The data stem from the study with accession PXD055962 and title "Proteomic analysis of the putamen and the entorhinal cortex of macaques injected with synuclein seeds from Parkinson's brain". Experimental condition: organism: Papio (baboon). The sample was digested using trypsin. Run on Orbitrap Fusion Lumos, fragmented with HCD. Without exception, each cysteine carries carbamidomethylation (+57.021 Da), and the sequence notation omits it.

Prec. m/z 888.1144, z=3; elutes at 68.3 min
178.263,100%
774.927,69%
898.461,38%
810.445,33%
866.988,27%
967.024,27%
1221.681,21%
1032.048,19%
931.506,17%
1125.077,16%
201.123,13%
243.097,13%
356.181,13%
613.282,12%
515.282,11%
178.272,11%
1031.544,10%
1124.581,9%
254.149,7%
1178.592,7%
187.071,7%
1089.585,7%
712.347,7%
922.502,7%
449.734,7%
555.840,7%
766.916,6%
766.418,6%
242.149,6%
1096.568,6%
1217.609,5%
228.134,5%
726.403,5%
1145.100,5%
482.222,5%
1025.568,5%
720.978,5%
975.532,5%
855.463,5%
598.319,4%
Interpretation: DLGEGEEAELAPPEDLLGRPQALSR (confidence 90%)
PTMs: none
Formula: C113H184N32O42
Monoisotopic mass: 2661.3246 Da
Matched intensity: 47%
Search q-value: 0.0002
Measured neutral mass: 2661.321 Da
Explained peaks:
555.840  y(10)²⁺
726.403  y(13)²⁺
774.927  y(14)²⁺
810.445  y(15)²⁺
866.988  y(16)²⁺
931.506  y(17)²⁺
967.024  y(18)²⁺
1031.544  y(19)²⁺
1124.581  y(21)²⁺
1217.609  y(23)²⁺
766.418  y(14)-NH3²⁺
922.502  y(17)-H2O²⁺
201.123  a(2)
766.916  y(14)-NH3²⁺ M+1
1032.048  y(19)²⁺ M+1
1125.077  y(21)²⁺ M+1